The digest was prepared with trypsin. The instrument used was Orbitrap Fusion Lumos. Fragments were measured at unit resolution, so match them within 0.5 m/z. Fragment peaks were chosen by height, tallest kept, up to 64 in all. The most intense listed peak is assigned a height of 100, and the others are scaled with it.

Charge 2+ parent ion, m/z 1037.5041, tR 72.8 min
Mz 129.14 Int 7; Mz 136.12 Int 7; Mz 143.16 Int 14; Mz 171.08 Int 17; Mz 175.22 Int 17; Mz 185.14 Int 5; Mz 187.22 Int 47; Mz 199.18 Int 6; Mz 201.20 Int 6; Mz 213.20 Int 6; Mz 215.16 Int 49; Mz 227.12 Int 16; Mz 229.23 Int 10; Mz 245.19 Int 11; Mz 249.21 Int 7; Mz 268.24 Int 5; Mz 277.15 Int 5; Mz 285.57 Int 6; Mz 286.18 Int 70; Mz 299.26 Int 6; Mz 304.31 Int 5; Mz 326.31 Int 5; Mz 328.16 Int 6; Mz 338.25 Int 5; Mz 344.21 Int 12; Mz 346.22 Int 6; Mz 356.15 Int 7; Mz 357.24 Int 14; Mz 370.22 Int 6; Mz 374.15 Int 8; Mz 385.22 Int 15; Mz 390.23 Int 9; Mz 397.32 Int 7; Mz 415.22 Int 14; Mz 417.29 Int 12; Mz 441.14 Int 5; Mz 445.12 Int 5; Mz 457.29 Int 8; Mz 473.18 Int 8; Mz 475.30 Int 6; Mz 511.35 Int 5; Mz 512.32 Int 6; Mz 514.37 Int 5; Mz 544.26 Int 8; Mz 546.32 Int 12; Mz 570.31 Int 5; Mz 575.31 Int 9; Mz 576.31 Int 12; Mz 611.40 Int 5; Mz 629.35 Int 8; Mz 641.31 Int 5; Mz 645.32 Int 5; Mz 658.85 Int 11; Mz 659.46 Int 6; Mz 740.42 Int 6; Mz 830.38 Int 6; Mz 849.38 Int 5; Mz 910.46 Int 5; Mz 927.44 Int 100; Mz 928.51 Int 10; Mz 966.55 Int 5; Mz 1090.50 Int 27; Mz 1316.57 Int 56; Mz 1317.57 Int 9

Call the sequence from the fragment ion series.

The precursor m/z of 1037.5041 at charge 2+ translates to a neutral mass of 2072.994 Da.

y ladder from the C-terminus, baseline water + proton = 19.018:
y1 175.22: +156.20 = R
y2 304.31: +129.09 = E
y3 417.29: +112.98 = L/I
y4 546.32: +129.03 = E
y5 659.46: +113.14 = L/I
y7 830.38: +170.92 = a gap that may be G + N (this step gives no order)
y8 927.44: +97.06 = P
y9 1090.50: +163.06 = Y
y11 1316.57: +226.07 = a gap that may be E + P, or L/I + L/I (this step gives no order)
Gap from the last y ion to MH+: 757.43 = an unresolved gap

From the N-terminus, the b series, with one proton (1.007) as its origin:
b2 215.16: +214.15 = a gap that may be D + V, or L/I + T (this step gives no order)
b3 286.18: +71.02 = A
b4 385.22: +99.04 = V
b5 514.37: +129.15 = E
b6 629.35: +114.98 = D

Given the precursor mass, the b ion at 629.35 and the y ion at 1316.57 break bonds that are 129.09 apart: E

Partial sequence: [214.15 Da]AVEDE[226.07 Da]YP[170.92 Da]LELER. Each L may be isoleucine.

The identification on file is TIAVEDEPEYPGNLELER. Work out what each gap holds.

214.15 Da is TI, whose residues add up to 214.132.
226.07 Da is PE, whose residues add up to 226.095.
170.92 Da is GN, whose residues add up to 171.064.
The peptide's calculated mass is 2072.990 Da.

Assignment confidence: 0.99
Assigned peaks: {"imm Y": 136.12, "y1": 175.22, "a2": 187.22, "b2": 215.16, "b3-H2O": 268.24, "b3": 286.18, "y2": 304.31, "a4": 357.24, "b4": 385.22, "y3": 417.29, "b5": 514.37, "y4": 546.32, "b6-H2O": 611.40, "b6": 629.35, "y5-H2O": 641.31, "y11++": 658.85, "y5": 659.46, "b7-H2O": 740.42, "y7": 830.38, "y8-NH3": 910.46, "y8": 927.44, "y8 iso1": 928.51, "b9-H2O": 966.55, "y9": 1090.50, "y11": 1316.57, "y11 iso1": 1317.57}